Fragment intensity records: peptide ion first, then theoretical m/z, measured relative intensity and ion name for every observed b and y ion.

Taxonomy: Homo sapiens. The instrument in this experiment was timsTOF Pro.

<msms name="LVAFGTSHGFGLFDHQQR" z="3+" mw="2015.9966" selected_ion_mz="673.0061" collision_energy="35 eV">
<x>213.1598 284.1969 303.1775 431.2361 509.2613 568.2950 602.7965 671.3260 676.3665 683.3220 714.8420 765.3658 793.8766 793.8912 813.4254 830.3904 867.4108 870.4468 902.9293 943.4744 952.4636 1000.4959 1074.5367 1147.5643 1204.5858 1341.6447 1586.7458</x>
<rel>19 5 33 63 37 100 49 52 77 4 75 32 65 30 30 65 67 28 90 13 39 74 14 28 25 35 18</rel>
<ann>"b2" "b3" "y2" "y3" "b10^2+" "y4" "y10^2+" "y11^2+" "b7" "y5" "y12^2+" "y13^2+" "y14^2+" "b15^2+" "b8" "y6" "y15^2+" "b9" "y16^2+" "y7" "y17^2+" "y8" "b11" "y9" "y10" "y11" "y14"</ann>
</msms>

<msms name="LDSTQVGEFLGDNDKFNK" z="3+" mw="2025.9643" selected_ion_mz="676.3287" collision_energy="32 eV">
<x>408.2242 469.2223 545.2566 599.2986 651.3461 663.8199 692.3306 701.3464 741.8648 765.3890 805.8941 830.3890 856.4179 899.9340 937.4374 940.9367 957.4474 977.4575 1050.5215 1090.5415 1197.5898 1383.6539</x>
<rel>64 100 73 50 7 73 62 61 54 53 62 68 56 98 67 47 16 58 36 64 54 41</rel>
<ann>"y3" "y8^2+" "b5" "y10^2+" "y5" "y11^2+" "y12^2+" "b7" "y13^2+" "y6" "y14^2+" "b8" "y15^2+" "y16^2+" "y8" "b17^2+" "y17^2+" "b9" "y9" "b10" "y10" "y12"</ann>
</msms>

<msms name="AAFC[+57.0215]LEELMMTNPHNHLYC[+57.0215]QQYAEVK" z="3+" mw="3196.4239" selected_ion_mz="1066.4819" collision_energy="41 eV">
<x>446.2609 450.1806 563.2646 609.3243 692.3073 821.3498 893.9201 934.4339 948.9131 950.9416 1001.4655 1005.4551 1025.4720 1065.4744 1066.9857 1086.9868 1132.5059 1189.0480 1253.5692 1301.6195 1318.0906</x>
<rel>88 33 46 42 60 45 77 34 57 76 86 89 24 100 20 48 64 68 61 33 65</rel>
<ann>"y4" "b4" "b5" "y5" "b6" "b7" "y14^2+" "b8" "b16^2+" "y15^2+" "y16^2+" "b17^2+" "y8" "b9" "y17^2+" "b18^2+" "y18^2+" "y19^2+" "y20^2+" "y10" "y21^2+"</ann>
</msms>

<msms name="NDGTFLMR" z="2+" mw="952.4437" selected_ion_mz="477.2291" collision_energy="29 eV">
<x>306.1594 419.2435 566.3119 648.2988 667.3596 724.3810 839.4080</x>
<rel>74 67 82 65 58 100 18</rel>
<ann>"y2" "y3" "y4" "b6" "y5" "y6" "y7"</ann>
</msms>

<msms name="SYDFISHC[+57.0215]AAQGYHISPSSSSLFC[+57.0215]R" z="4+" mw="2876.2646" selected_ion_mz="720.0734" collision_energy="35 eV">
<x>335.1496 366.1296 482.2180 513.1980 595.3021 682.3341 769.3661 819.3437 850.3730 856.3982 919.4017 943.4302 1010.4036 1014.4567 1040.4829 1054.9602 1081.4408 1126.5022 1127.5150 1152.4779 1240.5990</x>
<rel>12 100 45 45 50 75 38 58 22 48 46 22 40 46 50 45 25 21 40 37 27</rel>
<ann>"y2" "b3" "y3" "b4" "y4" "y5" "y6" "b14^2+" "b7" "y7" "b16^2+" "y8" "b8" "y18^2+" "y9" "b19^2+" "b9" "y20^2+" "y10" "b10" "y11"</ann>
</msms>

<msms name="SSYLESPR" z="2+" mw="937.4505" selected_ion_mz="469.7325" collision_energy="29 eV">
<x>272.1717 359.2037 488.2463 601.3304 764.3937</x>
<rel>61 38 38 62 100</rel>
<ann>"y2" "y3" "y4" "y5" "y6"</ann>
</msms>

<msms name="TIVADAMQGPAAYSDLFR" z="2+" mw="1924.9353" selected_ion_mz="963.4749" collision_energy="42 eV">
<x>314.2074 385.2445 500.2715 571.3086 637.3304 702.3491 800.3937 830.4077 871.4308 887.4291 942.4680 1039.5208 1055.5190 1096.5422 1126.5562 1224.6007 1355.6412 1612.7424</x>
<rel>83 94 59 70 53 73 63 70 100 61 44 94 62 30 51 32 63 60</rel>
<ann>"b3" "b4" "b5" "b6" "y5" "b7" "y6" "b8" "y7" "b9" "y8" "y9" "b11" "y10" "b12" "y11" "y12" "y15"</ann>
</msms>

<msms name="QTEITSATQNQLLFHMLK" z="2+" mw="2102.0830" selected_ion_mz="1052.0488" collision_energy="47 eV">
<x>359.1561 528.2963 675.3647 901.5328 960.4633 1631.8574</x>
<rel>100 61 63 93 48 56</rel>
<ann>"b3" "y4" "y5" "y7" "b9" "y14"</ann>
</msms>

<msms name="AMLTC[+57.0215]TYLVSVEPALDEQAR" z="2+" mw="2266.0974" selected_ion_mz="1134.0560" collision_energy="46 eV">
<x>503.2572 577.2473 618.2842 802.4053 841.3583 899.4581 954.4423 1028.5007 1053.5107 1214.6012 1313.6696 1368.6538</x>
<rel>81 46 49 81 70 100 63 91 69 62 44 46</rel>
<ann>"y4" "b5" "y5" "y7" "b7" "y8" "b8" "y9" "b9" "y11" "y12" "b12"</ann>
</msms>

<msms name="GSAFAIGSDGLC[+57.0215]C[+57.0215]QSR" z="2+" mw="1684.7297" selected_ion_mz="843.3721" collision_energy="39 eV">
<x>216.0979 363.1663 390.2096 434.2034 547.2875 550.2402 604.3090 691.3409 710.2709 806.3679 823.3549 863.3893 880.3764 976.4734 995.4033 1082.4353 1136.5040 1139.4568 1252.5409 1323.5780 1424.5933</x>
<rel>32 45 19 39 25 26 21 4 41 19 13 2 41 13 16 27 17 100 33 25 7</rel>
<ann>"b3" "b4" "y3" "b5" "b6" "y4" "b7" "b8" "y5" "b9" "y6" "b10" "y7" "b11" "y8" "y9" "b12" "y10" "y11" "y12" "b14"</ann>
</msms>

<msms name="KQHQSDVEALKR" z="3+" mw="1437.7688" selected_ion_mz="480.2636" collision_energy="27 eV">
<x>257.1608 303.2139 362.6723 412.2065 416.2980 459.2562 476.7278 487.3351 522.2783 591.8149 616.3777 715.4461 724.3373 823.4057 830.4730 917.5051 1045.5636</x>
<rel>23 59 49 34 30 20 30 43 15 33 29 100 31 39 28 16 17</rel>
<ann>"b2" "y2" "b6^2+" "b7^2+" "y3" "y8^2+" "b8^2+" "y4" "b4" "y10^2+" "y5" "y6" "b6" "b7" "y7" "y8" "y9"</ann>
</msms>

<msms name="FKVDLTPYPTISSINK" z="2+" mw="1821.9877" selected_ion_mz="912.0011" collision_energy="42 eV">
<x>276.1707 374.2398 375.2391 461.2718 490.2660 548.3038 603.3501 661.3879 704.3978 801.4505 859.4883 964.5139 1022.5517 1119.6045 1162.6143 1220.6521 1275.6984 1333.7362 1448.7632 1449.7625 1547.8315</x>
<rel>55 29 43 38 61 47 48 30 100 21 45 28 43 38 12 29 34 55 31 25 39</rel>
<ann>"b2" "y3" "b3" "y4" "b4" "y5" "b5" "y6" "b6" "b7" "y8" "b8" "y9" "y10" "b10" "y11" "b11" "y12" "y13" "b13" "y14"</ann>
</msms>

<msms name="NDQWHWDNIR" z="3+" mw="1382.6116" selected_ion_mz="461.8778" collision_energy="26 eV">
<x>402.2459 513.7488 517.2729 703.3522 840.4111 1026.4905</x>
<rel>64 64 51 100 36 60</rel>
<ann>"y3" "y7^2+" "y4" "y5" "y6" "y7"</ann>
</msms>